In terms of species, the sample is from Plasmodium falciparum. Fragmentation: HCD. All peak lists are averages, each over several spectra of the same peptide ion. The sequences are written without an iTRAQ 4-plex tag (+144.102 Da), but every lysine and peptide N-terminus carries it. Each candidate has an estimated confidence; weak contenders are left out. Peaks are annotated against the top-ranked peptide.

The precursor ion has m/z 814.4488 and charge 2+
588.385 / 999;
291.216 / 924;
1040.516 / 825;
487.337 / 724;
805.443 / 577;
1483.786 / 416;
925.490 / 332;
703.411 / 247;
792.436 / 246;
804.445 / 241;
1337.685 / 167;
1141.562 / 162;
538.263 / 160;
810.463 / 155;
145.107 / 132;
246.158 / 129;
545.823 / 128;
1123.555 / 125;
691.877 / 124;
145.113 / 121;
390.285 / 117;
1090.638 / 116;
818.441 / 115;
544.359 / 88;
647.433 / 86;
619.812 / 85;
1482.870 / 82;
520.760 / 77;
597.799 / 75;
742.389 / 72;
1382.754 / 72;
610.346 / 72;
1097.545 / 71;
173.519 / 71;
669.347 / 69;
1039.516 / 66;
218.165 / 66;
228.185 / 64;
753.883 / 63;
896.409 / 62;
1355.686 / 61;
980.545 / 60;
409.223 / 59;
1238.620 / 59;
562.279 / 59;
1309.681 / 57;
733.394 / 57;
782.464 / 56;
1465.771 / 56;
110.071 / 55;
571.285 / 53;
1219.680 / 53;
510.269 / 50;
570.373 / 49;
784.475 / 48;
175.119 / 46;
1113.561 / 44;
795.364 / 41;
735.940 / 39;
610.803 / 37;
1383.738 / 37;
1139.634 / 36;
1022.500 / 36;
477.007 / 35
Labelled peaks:
y1	291.22
y2	390.29
y3	487.34
y4	588.39
y5	703.41
y6	818.44
y7	1090.64
y7++	545.82
y8	1219.68
y8++	610.35
y9	1382.75
y9++	691.88
b1	246.16
b2	409.22
b3	538.26
b4	810.46
b5	925.49
b6	1040.52
b6++	520.76
b7	1141.56
b7++	571.29
b8	1238.62
b8++	619.81
b9	1337.69
b9++	669.35
y4-H2O	570.37
b6-H2O	1022.50
b7-H2O	1123.56
b7-H2O++	562.28
b8-H2O++	610.80
a1	218.17
a3	510.27
a4	782.46
a7	1113.56
a9	1309.68
prec-H2O++	805.44
intact tag	145.11
y9 M+1	1383.74
Proposed sequence: TYEKDDTPVK
How sure: 99%
PTMs: only the fixed ones | Molecular formula: C64[13C]9H118N15[15N]3O23 | Cleavages seen: 9 of 9 | From protein: Plasmepsin III (PMIII, Q8IM15) | Order not fixed by the main ion series: none